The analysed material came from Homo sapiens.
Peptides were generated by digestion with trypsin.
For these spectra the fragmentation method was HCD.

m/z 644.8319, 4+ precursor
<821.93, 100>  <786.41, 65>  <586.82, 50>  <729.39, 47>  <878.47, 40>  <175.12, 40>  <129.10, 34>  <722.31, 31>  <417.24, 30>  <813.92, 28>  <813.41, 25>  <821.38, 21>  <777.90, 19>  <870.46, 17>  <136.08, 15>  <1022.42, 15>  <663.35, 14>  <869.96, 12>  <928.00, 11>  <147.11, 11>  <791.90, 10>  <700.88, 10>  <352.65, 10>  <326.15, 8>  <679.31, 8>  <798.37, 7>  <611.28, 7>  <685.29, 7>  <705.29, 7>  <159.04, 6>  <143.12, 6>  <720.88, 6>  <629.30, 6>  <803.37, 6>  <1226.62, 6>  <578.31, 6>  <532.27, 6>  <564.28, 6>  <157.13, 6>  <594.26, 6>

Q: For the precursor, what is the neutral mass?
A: Result 2575.298 Da; calc: (m/z − 1.00728) × 4.

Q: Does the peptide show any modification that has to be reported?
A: Yes. To report: carbamylation on the N-terminus.

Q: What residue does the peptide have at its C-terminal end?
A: R, arginine.

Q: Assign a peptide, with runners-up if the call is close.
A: [Carbamyl]-DGKYSQVLANGLDNKLREDLER - near certain

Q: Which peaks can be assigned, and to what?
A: 821.93 y(14)^2, 786.41 y(13)^2, 586.82 y(9)^2, 729.39 y(12)^2, 878.47 y(15)^2, 175.12 y(1), 722.31 b(6), 417.24 y(3), 813.92 y(14)-17^2 M+1, 813.41 y(14)-17^2, 821.38 b(7), 777.90 y(13)-17^2, 870.46 y(15)-17^2 M+1, 136.08 imm. Y, 869.96 y(15)-17^2, 928.00 y(16)^2, 700.88 y(11)^2, 352.65 b(6)-18^2, 326.15 b(3)-18, 705.29 b(6)-17, 159.04 b(1), 720.88 y(12)-17^2, 803.37 b(7)-18, 578.31 y(9)-17^2, 532.27 y(4), 594.26 b(5)

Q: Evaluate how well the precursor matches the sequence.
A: Error -0.2 ppm vs. calculated m/z 644.8320.

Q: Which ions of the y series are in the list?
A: y1, y3, y4, y9, y11, y12, y13, y14, y15 and y16.

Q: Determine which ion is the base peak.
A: The ion y(14)^2 gives the peak at m/z 821.93; it corresponds to the last 14 residues (ANGLDNKLREDLER), charge 2+.